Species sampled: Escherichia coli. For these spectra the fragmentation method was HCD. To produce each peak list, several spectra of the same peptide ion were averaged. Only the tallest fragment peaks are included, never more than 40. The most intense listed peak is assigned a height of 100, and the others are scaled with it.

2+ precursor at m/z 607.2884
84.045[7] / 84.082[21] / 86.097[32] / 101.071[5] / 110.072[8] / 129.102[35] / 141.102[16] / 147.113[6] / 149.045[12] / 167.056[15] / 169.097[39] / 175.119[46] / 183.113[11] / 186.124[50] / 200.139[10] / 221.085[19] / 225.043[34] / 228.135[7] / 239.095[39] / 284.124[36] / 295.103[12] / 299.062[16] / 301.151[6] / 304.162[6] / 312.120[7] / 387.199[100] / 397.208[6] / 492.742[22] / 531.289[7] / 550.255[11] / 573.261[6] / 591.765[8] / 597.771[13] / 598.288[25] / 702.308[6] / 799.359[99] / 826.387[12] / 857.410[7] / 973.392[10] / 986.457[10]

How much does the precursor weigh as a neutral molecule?
1212.562 Da, i.e. (m/z − 1.00728) × 2.

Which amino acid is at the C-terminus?
Arginine, written R.

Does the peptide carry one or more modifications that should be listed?
Yes, as follows: carboxymethylation on K3.

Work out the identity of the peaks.
| m/z | ion |
|---|---|
| 175.119 | y(1) +R |
| 387.199 | y(3) +PD |
| 573.261 | y(5) +AD |
| 702.308 | y(6) +E |
| 799.359 | y(7) +P |
| 397.208 | b(3)-H2O |
| 598.288 | precursor-H2O²⁺ |
| 284.124 | int(ADP) |
| 84.045 | imm(E-H2O) |
| 86.097 | imm(L/I) |

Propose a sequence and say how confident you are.
IDK(cm)PEADPDR
Match probability: 0.99

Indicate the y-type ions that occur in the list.
y1, y3, y5, y6 and y7.